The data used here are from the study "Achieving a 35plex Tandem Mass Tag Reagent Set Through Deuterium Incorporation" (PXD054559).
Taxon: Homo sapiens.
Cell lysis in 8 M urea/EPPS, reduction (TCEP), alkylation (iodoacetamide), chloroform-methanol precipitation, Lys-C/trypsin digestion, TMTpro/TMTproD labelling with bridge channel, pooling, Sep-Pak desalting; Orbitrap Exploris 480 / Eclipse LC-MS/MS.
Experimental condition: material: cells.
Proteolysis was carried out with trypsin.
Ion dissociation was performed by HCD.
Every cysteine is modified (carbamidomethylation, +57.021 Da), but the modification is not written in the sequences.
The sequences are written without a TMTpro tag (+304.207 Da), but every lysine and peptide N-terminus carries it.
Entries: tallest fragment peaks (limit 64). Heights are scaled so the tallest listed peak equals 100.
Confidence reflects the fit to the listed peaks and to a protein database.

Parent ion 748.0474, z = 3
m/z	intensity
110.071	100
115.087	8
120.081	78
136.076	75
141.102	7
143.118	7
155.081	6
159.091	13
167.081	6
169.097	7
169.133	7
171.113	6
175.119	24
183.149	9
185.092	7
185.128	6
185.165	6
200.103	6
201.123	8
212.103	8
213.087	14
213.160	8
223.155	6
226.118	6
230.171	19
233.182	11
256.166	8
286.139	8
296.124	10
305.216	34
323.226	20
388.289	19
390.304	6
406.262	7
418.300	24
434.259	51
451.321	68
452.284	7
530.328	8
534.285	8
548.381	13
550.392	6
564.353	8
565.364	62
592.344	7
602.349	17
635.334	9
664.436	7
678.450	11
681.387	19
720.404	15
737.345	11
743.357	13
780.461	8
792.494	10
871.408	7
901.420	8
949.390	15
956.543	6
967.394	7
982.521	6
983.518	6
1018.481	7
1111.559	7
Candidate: FTQVSDELFQGGPNWGR 99%
Mods: only the fixed ones
Theoretical neutral mass: 2241.1139 Da
Explained intensity: 23%
Backbone bonds with an ion: 9 of 16
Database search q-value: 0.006
Protein: Bcl-2-like protein 2 (BCL2L2, Q92843)
Species: Homo sapiens
Observed mass: 2241.120 Da
Fragment ions: 120.08 is immonium F | 305.22 is whole tag | 175.12 is y1 | 681.39 is b3 | 743.36 is y7 | 159.09 is immonium W | 780.46 is b4 | 452.28 is b1 | 1018.48 is y9 | 1111.56 is b7 | 871.41 is y8 | 983.52 is b6 13C | 982.52 is b6